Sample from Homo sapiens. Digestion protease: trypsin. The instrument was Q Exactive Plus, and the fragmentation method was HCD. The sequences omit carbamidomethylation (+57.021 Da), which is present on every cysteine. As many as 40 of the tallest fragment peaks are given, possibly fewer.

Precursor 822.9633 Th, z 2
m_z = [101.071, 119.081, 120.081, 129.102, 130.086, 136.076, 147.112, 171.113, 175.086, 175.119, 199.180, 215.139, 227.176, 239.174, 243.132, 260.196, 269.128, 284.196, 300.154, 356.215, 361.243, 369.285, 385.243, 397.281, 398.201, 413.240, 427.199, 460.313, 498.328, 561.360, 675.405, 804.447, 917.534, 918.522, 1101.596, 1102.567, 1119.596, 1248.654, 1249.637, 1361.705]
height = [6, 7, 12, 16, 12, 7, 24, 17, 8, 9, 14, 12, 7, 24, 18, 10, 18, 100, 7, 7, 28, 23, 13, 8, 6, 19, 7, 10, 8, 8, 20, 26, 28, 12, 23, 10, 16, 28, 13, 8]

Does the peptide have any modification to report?
Yes; oxidation on W6.

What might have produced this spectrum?
LGLIEW[Oxidation]LENTVTLK
Probability: 90%

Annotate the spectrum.
147.112 -> y1+, 260.196 -> y2+, 361.243 -> y3+, 460.313 -> y4+, 561.360 -> y5+, 675.405 -> y6+, 804.447 -> y7+, 917.534 -> y8+, 1119.596 -> y9+, 1248.654 -> y10+, 171.113 -> b2+, 284.196 -> b3+, 397.281 -> b4+, 129.102 -> y1-H2O+, 130.086 -> y1-NH3+, 1101.596 -> y9-H2O+, 1102.567 -> y9-NH3+, 369.285 -> a4+, 199.180 -> internal LI-CO, 215.139 -> internal TL, 227.176 -> internal LI, 243.132 -> internal IE, 356.215 -> internal LIE, 413.240 -> internal GLIE

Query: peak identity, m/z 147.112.
The ion observed at m/z 147.112 is y1+. It represents the last residue (K), charge 1+.

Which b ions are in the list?
b2, b3 and b4.

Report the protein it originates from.
DNA-dependent protein kinase catalytic subunit (PRKDC, P78527), residues 3800 to 3813.

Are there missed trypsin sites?
Missed sites: 0.